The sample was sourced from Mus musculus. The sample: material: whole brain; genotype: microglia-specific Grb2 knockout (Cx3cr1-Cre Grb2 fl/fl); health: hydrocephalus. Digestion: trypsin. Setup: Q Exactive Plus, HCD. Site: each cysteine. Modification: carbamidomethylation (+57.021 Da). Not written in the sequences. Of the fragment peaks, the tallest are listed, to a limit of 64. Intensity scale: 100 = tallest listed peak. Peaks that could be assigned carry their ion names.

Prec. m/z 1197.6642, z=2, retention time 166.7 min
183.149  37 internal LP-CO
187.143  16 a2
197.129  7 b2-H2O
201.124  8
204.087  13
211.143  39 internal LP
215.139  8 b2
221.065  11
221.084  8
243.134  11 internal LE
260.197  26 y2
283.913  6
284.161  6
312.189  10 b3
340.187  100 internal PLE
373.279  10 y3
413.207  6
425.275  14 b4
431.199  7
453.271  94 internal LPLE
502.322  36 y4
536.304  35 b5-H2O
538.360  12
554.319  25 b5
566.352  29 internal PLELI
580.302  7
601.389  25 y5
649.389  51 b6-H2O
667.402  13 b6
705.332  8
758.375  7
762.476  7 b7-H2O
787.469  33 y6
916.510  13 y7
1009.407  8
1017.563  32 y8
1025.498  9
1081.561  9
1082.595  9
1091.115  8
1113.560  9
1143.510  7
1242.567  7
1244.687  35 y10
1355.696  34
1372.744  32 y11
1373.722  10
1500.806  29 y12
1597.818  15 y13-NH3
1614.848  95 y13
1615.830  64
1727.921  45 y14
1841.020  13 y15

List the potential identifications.
TLPLELINQQNLTEWVEILK
Assignment confidence: high
Not ruled out: n/a

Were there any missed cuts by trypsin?
It has none.

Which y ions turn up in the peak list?
y2, y3, y4, y5, y6, y7, y8, y10, y11, y12, y13, y14 and y15.